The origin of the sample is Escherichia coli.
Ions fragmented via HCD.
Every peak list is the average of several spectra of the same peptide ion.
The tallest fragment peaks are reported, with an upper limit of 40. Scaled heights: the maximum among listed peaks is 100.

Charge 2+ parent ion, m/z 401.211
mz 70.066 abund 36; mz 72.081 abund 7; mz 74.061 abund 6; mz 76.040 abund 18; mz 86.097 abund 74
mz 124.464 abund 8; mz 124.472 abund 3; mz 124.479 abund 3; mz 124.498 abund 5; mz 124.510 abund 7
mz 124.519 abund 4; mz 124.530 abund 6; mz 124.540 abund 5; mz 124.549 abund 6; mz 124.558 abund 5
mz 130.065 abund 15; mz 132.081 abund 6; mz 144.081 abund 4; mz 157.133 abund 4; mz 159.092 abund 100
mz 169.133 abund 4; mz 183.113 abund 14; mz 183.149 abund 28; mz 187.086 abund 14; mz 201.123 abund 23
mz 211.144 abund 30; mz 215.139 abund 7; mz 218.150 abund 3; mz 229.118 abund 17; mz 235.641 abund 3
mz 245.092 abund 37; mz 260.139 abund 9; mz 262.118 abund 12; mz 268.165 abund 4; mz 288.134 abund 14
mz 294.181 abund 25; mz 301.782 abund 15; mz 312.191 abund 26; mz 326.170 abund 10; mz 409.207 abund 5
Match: LDPLTWG [98%]
Calculated mass: 800.4069 Da
Intensity explained: 70%
Cleavages seen: 4 of 6
Stretches of unproven order: L1-D2, L4-T5
Matched peaks: 70.066 = imm(P) | 74.061 = imm(T) | 76.040 = y1 | 86.097 = imm(L/I) | 159.092 = imm(W) | 183.149 = internal PL-CO | 201.123 = a2 | 211.144 = internal PL | 215.139 = internal LT | 229.118 = b2 | 260.139 = internal TW-CO | 262.118 = y2 | 288.134 = internal TW | 294.181 = internal PLT-H2O | 312.191 = internal PLT | 326.170 = b3